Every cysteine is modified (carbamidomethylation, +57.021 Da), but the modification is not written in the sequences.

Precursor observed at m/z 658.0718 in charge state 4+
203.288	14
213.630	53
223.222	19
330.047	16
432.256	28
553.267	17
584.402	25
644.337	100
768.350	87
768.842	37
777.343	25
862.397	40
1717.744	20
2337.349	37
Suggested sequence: K[Acetyl]THIQDNHDGTYTVAYVPDVTGR
Chance of being right: 0.60
Other candidates: another sequence or form, 0.40
Annotation:
203.288	14 "?"
213.630	53 "?"
223.222	19 "?"
330.047	16 "?"
432.256	28 "y4"
553.267	17 "?"
584.402	25 "?"
644.337	100 "y6"
768.350	87 "b13-H2O^2"
768.842	37 "b13-NH3^2"
777.343	25 "b13^2"
862.397	40 "b15^2"
1717.744	20 "?"
2337.349	37 "?"

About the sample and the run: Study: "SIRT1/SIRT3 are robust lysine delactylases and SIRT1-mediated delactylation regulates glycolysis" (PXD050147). Species of origin: Homo sapiens. Digest: trypsin. Note that the data were acquired on Q Exactive HF with HCD fragmentation.